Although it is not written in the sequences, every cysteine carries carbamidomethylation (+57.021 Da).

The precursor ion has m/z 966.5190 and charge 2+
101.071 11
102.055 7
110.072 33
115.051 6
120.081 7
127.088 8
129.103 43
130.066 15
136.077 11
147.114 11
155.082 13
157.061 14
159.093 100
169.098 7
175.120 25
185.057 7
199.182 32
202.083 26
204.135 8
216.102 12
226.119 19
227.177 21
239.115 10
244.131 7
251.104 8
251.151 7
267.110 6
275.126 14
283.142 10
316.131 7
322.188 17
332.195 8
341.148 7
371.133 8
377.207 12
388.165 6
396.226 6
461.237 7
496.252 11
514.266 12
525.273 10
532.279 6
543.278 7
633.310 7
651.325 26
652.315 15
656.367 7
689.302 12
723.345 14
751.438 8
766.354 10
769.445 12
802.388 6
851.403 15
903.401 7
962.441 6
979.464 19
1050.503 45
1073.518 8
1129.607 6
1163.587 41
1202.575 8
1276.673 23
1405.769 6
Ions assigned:
* 175.120 = y1+ +R
* 322.188 = y2+ +F
* 652.315 = y6+
* 723.345 = y7+ +A
* 851.403 = y8+ +Q
* 979.464 = y9+ +Q
* 1050.503 = y10+ +A
* 1163.587 = y11+ +L
* 1276.673 = y12+ +L
* 227.177 = b2+ +LL
* 656.367 = b6+
* 769.445 = b7+ +L
* 962.441 = y9-NH3+
* 751.438 = b7-H2O+
* 199.182 = a2+
* 202.083 = int(GSG)
* 101.071 = imm Q
* 102.055 = imm E
* 120.081 = imm F
Peptide: LLEGDKLLAQQAGSGEFR
Estimated probability: 99%
Could also be: none close
Calculated mass: 1931.0112 Da
Precursor mass error: +6.3 ppm
Matched intensity: 38%
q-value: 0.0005
Source protein: Coiled-coil domain-containing protein 85C (CCDC85C, A6NKD9)
Taxon: Homo sapiens
Neutral mass: 1931.023 Da
Residues the ladder does not order: E3-K6, G13-E16

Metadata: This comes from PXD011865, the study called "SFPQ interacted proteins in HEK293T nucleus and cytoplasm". Sample organism: Homo sapiens. Protein digestion was performed with trypsin. Measured on LTQ Orbitrap Elite (HCD).